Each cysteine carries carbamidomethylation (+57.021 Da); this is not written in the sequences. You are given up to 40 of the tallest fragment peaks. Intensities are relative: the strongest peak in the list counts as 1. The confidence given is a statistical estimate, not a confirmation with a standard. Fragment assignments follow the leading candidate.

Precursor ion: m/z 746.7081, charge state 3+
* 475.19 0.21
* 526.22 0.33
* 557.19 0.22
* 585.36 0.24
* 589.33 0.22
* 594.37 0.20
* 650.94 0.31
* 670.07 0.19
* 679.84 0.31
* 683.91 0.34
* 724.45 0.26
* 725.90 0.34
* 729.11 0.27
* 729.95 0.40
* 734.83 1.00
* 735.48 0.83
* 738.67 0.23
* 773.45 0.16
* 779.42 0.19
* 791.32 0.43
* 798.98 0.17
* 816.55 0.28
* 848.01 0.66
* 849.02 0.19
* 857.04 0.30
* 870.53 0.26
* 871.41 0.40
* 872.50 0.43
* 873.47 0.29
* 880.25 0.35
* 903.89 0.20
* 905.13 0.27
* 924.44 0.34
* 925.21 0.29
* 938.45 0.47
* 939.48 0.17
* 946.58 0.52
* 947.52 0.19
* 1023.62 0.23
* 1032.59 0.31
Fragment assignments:
y5	475.19
y6	589.33
y8	791.32
y9	938.45
y17^2	857.04
b5	526.22
b12^2	594.37
b13^2	650.94
b14^2	724.45
b19^2	946.58
b21^2	1032.59
b12-H2O^2	585.36
b16-H2O^2	816.55
b21-H2O^2	1023.62
y9 iso1	939.48
Hits:
1) LINANPYGN(+0.98)GTAIFTTNGATAR	0.50
Measured neutral mass: 2237.102 Da

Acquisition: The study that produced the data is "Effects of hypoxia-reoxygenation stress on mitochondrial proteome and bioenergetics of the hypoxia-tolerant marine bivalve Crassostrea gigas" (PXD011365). The sample was prepared from Magallana gigas. The protease used was trypsin. Spectra were acquired by CID fragmentation. Low-resolution MS/MS; allow 0.5 m/z on fragment masses.